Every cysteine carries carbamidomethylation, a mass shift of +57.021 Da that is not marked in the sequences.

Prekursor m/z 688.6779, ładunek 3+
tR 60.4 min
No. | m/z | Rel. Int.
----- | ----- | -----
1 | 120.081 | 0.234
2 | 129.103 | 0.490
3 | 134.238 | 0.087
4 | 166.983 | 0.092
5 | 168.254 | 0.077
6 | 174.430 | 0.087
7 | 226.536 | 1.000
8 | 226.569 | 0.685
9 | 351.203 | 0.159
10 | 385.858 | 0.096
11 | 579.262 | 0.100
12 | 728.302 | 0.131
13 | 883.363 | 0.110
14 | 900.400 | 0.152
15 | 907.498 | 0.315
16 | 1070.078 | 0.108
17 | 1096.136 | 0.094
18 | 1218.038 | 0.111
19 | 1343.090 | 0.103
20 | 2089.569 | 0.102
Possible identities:
  HQDFAEATKEPGLAFAFGK	tentative, 60%
Neutral mass: 2063.012 Da
Assigned peaks: 120.08: imm. F | 129.10: y1-H2O | 351.20: y3 | 579.26: b10++ | 728.30: b6 | 883.36: b8-NH3 | 900.40: b8 | 907.50: y9

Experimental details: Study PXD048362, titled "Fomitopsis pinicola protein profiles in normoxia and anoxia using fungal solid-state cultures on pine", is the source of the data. Organism of origin: Fomitopsis pinicola. Digestion: trypsin. Data acquired on Orbitrap Exploris 480.